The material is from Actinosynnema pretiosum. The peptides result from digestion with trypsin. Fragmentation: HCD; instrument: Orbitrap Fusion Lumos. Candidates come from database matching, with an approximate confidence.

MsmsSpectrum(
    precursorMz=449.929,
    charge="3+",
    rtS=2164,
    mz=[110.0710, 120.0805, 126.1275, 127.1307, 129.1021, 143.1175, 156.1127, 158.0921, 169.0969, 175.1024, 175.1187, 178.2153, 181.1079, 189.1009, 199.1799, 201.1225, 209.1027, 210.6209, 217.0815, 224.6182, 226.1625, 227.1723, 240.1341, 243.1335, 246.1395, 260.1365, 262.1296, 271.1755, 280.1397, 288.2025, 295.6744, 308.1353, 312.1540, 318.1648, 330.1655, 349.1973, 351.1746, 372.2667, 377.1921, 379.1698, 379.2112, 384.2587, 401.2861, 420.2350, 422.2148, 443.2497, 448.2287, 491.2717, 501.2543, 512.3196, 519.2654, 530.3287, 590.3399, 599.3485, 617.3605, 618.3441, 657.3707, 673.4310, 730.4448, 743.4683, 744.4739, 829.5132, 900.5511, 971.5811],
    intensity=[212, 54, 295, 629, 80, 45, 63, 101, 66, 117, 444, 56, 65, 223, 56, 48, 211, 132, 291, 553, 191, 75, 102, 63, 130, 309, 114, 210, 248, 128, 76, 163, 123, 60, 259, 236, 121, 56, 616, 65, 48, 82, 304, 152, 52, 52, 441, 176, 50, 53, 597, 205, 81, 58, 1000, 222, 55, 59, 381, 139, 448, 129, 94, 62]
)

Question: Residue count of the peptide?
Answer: It has 13 residues.

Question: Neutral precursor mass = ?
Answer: 1346.765 Da. Working: subtract the proton mass 1.00728 from the m/z, then multiply by 3.

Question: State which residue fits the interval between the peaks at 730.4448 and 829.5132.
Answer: The residue matching the gap of 99.0684 is valine (V), residue mass 99.0684.

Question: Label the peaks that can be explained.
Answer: 175.1187 = y1 +R, 288.2025 = y2 +L, 401.2861 = y3 +L, 530.3287 = y4 +E, 617.3605 = y5 +S, 730.4448 = y6 +I, 829.5132 = y7 +V, 900.5511 = y8 +A, 971.5811 = y9 +A, 590.3399 = y11(2+) +AH, 169.0969 = b2 +PA, 240.1341 = b3 +A, 377.1921 = b4 +H, 189.1009 = b4(2+), 448.2287 = b5 +A, 224.6182 = b5(2+), 519.2654 = b6 +A, 260.1365 = b6(2+), 158.0921 = y1-17, 271.1755 = y2-17, 384.2587 = y3-17, 512.3196 = y4-18, 599.3485 = y5-18, 501.2543 = b6-18, 349.1973 = a4, 420.2350 = a5, 491.2717 = a6, 181.1079 = int. AH-28, 201.1225 = int. IS, 209.1027 = int. AH, 217.0815 = int. SE, 243.1335 = int. EL, 280.1397 = int. AAH, 312.1540 = int. ISE-18, 330.1655 = int. ISE, 351.1746 = int. AAHA, 379.2112 = int. HAAV, 443.2497 = int. ISEL, 110.0710 = imm H

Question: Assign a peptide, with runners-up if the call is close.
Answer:
1. PAAHAAVISELLR	99%